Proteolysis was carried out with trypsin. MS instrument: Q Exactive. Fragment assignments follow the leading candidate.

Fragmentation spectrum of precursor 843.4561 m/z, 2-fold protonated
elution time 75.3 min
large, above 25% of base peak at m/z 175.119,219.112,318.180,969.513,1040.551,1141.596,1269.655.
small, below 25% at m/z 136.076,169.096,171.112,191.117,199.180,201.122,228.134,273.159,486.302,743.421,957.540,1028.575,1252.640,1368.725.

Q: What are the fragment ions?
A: 175.119 y1+ +R; 486.302 y4+ +PTL; 743.421 y6+ +AW; 969.513 y8+ +PE; 1040.551 y9+ +A; 1141.596 y10+ +T; 1269.655 y11+ +Q; 1368.725 y12+ +V; 219.112 b2+ +FA; 318.180 b3+ +V; 1252.640 y11-NH3+; 191.117 a2+; 169.096 int(AP); 171.112 int(AV); 228.134 int(VQ)

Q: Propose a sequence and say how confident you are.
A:
1) FAVVQTAPEAWPTLR (confident)

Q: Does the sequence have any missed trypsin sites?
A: No site was missed.